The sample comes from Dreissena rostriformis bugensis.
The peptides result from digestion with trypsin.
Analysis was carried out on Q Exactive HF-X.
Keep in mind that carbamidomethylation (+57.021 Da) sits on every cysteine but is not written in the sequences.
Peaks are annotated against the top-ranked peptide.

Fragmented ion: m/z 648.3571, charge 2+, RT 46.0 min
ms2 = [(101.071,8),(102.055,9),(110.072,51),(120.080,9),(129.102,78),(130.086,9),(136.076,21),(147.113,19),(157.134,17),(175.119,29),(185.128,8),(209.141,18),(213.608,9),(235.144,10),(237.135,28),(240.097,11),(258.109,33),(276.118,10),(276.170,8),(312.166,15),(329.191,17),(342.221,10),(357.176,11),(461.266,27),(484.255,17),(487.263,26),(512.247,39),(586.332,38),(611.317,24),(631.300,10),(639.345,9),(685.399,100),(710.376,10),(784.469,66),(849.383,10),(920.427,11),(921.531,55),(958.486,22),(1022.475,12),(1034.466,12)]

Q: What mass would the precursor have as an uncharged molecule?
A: 1294.700 Da, from (m/z − 1.00728) × 2.

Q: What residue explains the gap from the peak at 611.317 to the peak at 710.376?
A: The gap amounts to 99.059; the matching residue is valine (V) at residue mass 99.068.

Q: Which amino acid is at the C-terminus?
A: Arginine, i.e. R.

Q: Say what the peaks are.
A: {"y1 +R": 175.119, "y3 +PG": 329.191, "y5 +GT": 487.263, "y6 +V": 586.332, "y7 +V": 685.399, "y8 +V": 784.469, "y9 +H": 921.531, "y9++": 461.266, "b3 +SST": 276.118, "b5 +VH": 512.247, "b6 +V": 611.317, "b7 +V": 710.376, "y3-NH3": 312.166, "b3-H2O": 258.109, "b4-H2O": 357.176, "a5": 484.255, "int(VH-CO)": 209.141, "int(VH)": 237.135, "imm(H)": 110.072}

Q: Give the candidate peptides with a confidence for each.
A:
1) SSTVHVVVGTPGR, 0.99

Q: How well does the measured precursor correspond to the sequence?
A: theoretical_mz=648.3570; error=+0.2 ppm.

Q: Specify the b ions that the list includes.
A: b3, b5, b6 and b7.